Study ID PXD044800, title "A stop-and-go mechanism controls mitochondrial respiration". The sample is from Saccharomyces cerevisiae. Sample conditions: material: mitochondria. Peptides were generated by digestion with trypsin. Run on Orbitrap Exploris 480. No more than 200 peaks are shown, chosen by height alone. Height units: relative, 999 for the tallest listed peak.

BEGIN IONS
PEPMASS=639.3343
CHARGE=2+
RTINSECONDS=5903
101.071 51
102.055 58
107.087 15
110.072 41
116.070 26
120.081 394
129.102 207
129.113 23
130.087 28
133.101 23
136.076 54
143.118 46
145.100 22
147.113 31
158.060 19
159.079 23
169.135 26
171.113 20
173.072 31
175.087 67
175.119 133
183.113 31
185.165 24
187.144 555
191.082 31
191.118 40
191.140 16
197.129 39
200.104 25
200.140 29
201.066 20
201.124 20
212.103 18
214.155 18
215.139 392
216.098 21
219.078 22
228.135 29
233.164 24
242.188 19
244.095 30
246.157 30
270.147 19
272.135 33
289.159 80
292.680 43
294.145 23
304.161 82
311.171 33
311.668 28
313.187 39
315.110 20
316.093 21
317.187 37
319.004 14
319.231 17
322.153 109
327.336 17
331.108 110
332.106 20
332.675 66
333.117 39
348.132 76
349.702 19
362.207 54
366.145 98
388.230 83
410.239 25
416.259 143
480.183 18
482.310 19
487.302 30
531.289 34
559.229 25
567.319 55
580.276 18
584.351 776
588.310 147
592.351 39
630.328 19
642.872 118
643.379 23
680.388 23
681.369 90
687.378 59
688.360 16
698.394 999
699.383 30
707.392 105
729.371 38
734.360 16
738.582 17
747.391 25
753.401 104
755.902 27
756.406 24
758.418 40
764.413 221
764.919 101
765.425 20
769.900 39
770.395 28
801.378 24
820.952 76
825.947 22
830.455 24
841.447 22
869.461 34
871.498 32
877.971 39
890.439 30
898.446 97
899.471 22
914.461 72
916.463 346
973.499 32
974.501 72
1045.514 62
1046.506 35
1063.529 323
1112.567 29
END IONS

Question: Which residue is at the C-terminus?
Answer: Residue: arginine (R).

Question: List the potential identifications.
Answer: TLFW[Dioxidation]NPVVNR [good]

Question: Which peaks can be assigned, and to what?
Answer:
120.08 immonium F
129.11 immonium R
175.12 y1
187.14 a2
197.13 b2-H2O
212.10 internal NP
215.14 b2
272.14 y2-NH3
289.16 y2
292.68 y5 2+
311.17 internal NPV
313.19 internal VVN
333.12 internal W[Dioxidation]N
349.70 y6 2+
362.21 b3
366.15 internal FW[Dioxidation]
388.23 y3
410.24 internal NPVV
487.30 y4
567.32 y5-NH3
580.28 b4
584.35 y5
630.33 precursor-H2O 2+
681.37 y6-NH3
698.39 y6
890.44 b7
916.46 y7
1063.53 y8